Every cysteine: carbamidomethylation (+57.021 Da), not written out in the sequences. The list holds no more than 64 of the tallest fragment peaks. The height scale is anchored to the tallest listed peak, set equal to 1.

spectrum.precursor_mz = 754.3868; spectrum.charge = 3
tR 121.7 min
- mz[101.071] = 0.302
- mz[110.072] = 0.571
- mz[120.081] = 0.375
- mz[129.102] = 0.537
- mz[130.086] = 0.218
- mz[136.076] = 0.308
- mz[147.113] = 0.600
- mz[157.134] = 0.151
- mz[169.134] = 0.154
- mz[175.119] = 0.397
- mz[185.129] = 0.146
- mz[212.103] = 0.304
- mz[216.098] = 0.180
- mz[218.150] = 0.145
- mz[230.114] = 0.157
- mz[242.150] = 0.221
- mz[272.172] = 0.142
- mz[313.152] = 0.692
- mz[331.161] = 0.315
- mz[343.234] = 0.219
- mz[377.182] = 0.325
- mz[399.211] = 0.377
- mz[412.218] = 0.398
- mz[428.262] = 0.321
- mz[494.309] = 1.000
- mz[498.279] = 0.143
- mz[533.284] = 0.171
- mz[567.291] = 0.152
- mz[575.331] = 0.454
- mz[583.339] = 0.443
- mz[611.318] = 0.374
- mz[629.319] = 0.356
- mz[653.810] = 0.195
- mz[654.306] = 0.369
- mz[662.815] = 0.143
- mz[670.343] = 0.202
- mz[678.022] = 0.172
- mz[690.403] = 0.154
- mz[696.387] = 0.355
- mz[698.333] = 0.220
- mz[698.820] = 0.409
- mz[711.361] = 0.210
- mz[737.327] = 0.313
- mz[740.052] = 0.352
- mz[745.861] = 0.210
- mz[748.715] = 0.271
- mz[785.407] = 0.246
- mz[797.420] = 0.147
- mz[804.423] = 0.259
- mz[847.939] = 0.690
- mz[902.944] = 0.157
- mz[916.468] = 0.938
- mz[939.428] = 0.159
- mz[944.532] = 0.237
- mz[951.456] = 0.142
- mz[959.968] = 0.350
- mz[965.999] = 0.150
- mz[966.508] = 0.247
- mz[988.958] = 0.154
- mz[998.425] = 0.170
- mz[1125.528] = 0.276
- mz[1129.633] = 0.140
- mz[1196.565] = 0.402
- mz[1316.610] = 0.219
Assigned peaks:
110.072,imm(H)
129.102,y1-H2O
130.086,y1-NH3
147.113,y1
212.103,b2-H2O
230.114,b2
313.152,b3-H2O
331.161,b3
343.234,y3
399.211,y7++
412.218,b4-H2O
567.291,b5
583.339,y10++
678.022,y18+++
696.387,y12++
748.715,precursor-NH3+++
797.420,y7
804.423,y14++
847.939,y15++
902.944,b16++
916.468,y16++
951.456,b17-NH3++
959.968,b17++
965.999,y17++
966.508,y17++ isotope
Potential peptides:
  (carb)-SVTVHSSEPEVRIPENNPVK - 90%
Molecular formula: C96H157N29O34 | Monoisotopic mass: 2260.1448 Da | Precursor error: -2.7 ppm | Intensity explained: 46% | Bond coverage: 11 of 19 | Order not shown by the fragments: S1-V2, S7-E8, P9-E10, V11-I13, P14-N16, P18-V19

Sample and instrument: Sample organism: Homo sapiens. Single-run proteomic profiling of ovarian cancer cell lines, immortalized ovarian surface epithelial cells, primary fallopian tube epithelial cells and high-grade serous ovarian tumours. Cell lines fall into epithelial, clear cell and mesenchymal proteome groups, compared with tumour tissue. Sample details: material: cell line; strain: SNU119. Fragment ions were generated by HCD.